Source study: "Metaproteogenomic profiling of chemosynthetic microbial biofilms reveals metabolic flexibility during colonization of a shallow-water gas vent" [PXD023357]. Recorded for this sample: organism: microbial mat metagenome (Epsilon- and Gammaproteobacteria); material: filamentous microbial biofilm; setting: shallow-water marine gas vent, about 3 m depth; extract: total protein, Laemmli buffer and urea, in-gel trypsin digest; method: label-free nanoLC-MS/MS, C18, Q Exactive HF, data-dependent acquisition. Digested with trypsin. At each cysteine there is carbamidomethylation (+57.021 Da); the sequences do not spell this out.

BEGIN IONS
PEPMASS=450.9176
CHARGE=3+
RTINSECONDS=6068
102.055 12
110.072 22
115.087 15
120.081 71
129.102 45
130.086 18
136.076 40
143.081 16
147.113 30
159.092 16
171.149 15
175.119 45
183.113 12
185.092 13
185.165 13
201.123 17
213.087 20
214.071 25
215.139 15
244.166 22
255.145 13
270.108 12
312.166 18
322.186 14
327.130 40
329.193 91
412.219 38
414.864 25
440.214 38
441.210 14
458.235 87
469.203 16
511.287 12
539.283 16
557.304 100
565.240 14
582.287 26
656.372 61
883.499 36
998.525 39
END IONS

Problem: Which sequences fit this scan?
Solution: AAIPN[+0.9840]GGIVVEGPR
Reliability: 0.98

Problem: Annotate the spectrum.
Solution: 175.119 y1, 329.193 y3, 458.235 y4, 557.304 y5, 656.372 y6, 883.499 y9, 998.525 y10, 143.081 b2, 582.287 b7, 255.145 y2-NH3, 312.166 y3-NH3, 441.210 y4-NH3, 539.283 y11-H2O²⁺, 115.087 a2, 185.092 int PN[+0.9840]-CO, 213.087 int PN[+0.9840], 270.108 int PN[+0.9840]G, 327.130 int PN[+0.9840]GG, 440.214 int PN[+0.9840]GGI, 102.055 imm E

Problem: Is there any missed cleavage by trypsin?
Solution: No missed sites.

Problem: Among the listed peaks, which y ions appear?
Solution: y1, y3, y4, y5, y6, y9 and y10.